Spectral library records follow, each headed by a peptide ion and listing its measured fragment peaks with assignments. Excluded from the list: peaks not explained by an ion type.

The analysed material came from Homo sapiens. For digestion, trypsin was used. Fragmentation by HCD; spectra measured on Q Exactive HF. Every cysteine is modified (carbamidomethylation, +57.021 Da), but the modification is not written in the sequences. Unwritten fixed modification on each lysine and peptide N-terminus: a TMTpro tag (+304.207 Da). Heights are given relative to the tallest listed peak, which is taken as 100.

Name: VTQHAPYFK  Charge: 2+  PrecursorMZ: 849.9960
110.072:4 <Imm-H>
209.104:4 <int HA>
261.124:2 <int PY>
305.215:13 <whole tag>
367.173:3 <int TQH>
376.288:15 <a1>
404.283:38 <b1>
438.210:5 <int TQHA>
451.321:27 <y1>
487.321:2 <b2-18>
505.331:16 <b2>
598.389:19 <y2>
605.395:6 <a3>
615.379:5 <b3-18>
633.390:31 <b3>
742.454:20 <a4>
752.440:3 <b4-18>
761.453:6 <y3>
770.450:55 <b4>
813.492:13 <a5>
823.475:3 <b5-18>
824.465:2 <b5-17>
841.487:57 <b5>
858.506:100 <y4>
929.544:30 <y5>
1066.604:12 <y6>
1073.608:3 <a7>
1101.606:4 <b7>
1177.638:3 <y7-17>
1220.675:2 <a8>
1248.673:5 <b8>
1295.706:6 <y8>
Probability correct: 99%

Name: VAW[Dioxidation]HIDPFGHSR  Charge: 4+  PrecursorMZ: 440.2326
110.072:100 <Imm-H>
112.087:3 <Imm-R-17>
120.081:50 <Imm-F>
158.093:4 <y1-17>
167.093:5 <int GH-28>
175.119:17 <y1>
191.104:3 <y3-18^2>
195.088:13 <int GH>
200.109:16 <y3^2>
223.156:8 <int HI-28>
225.099:2 <int HS>
228.620:3 <y4^2>
245.126:5 <y2-17>
251.150:4 <int HI>
262.151:26 <y2>
282.120:3 <int GHS>
302.153:4 <y5^2>
305.215:11 <whole tag>
350.680:15 <y6^2>
356.136:2 <int W[Dioxidation]H>
366.178:7 <int HID>
376.289:8 <a1>
382.184:2 <y3-17>
399.210:13 <y3>
404.283:22 <b1>
415.728:16 <b4^2>
427.173:5 <int AW[Dioxidation]H>
438.220:3 <y4-18>
456.232:56 <y4>
463.267:2 <b5-18^2>
472.273:2 <b5^2>
475.321:12 <b2>
520.779:4 <b6-18^2>
529.784:41 <b6^2>
584.248:3 <int W[Dioxidation]HID>
603.301:27 <y5>
665.397:7 <a3>
693.391:31 <b3>
700.354:34 <y6>
802.458:2 <a4>
815.381:6 <y7>
830.450:5 <b4>
Probability correct: 90%

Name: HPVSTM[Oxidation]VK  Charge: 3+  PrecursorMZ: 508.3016
110.072:11 <Imm-H>
169.134:27 <int PV-28>
197.129:6 <int PV>
221.641:7 <b1^2>
266.148:2 <int PVS-18>
270.167:6 <b2^2>
284.160:3 <int PVS>
305.215:17 <whole tag>
318.113:3 <int STM[Oxidation]-18>
319.701:7 <b3^2>
336.123:4 <int STM[Oxidation]>
354.212:5 <b4-18^2>
363.218:2 <b4^2>
404.734:4 <b5-18^2>
413.739:3 <b5^2>
414.279:25 <a1>
442.274:100 <b1>
451.321:51 <y1>
539.326:3 <b2>
550.389:26 <y2>
610.400:4 <a3>
633.426:11 <y3-64>
638.395:5 <b3>
697.425:6 <y3>
725.429:3 <b4>
734.471:4 <y4-64>
808.465:3 <b5-18>
821.508:13 <y5-64>
885.507:5 <y5>
Probability correct: 99%

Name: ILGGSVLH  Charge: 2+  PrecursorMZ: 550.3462
110.072:63 <Imm-H>
138.066:1 <y1-18>
156.077:100 <y1>
228.135:2 <y4^2>
251.150:6 <y2-18>
269.161:16 <y2>
305.215:11 <whole tag>
368.230:1 <y3>
390.304:9 <a1>
418.299:24 <b1>
531.383:13 <b2>
569.305:2 <y6>
588.405:4 <b3>
645.427:9 <b4>
682.388:2 <y7>
704.464:9 <a5>
714.448:12 <b5-18>
732.460:38 <b5>
803.532:8 <a6>
813.518:7 <b6-18>
831.528:17 <b6>
916.616:1 <a7>
944.608:5 <b7>
Probability correct: 99%

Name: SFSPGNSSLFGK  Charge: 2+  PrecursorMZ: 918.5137
155.082:12 <int PG>
269.124:9 <int PGN>
305.215:63 <whole tag>
356.156:8 <int SPGN>
364.251:9 <a1>
392.247:70 <b1>
451.321:70 <y1>
508.342:95 <y2>
511.320:18 <a2>
521.305:11 <b2-18>
539.316:49 <b2>
598.353:25 <a3>
608.338:13 <b3-18>
626.348:100 <b3>
655.411:69 <y3>
768.496:17 <y4>
780.422:9 <b5>
855.528:22 <y5>
894.465:21 <b6>
909.508:8 <precursor-18^2>
910.006:16 <precursor-17^2>
942.560:24 <y6>
981.500:16 <b7>
1068.530:25 <b8>
1113.627:9 <y8>
1153.621:8 <a9>
1181.613:22 <b9>
1210.678:67 <y9>
1297.707:18 <y10>
1328.681:21 <b10>
1385.709:9 <b11>
Probability correct: 99%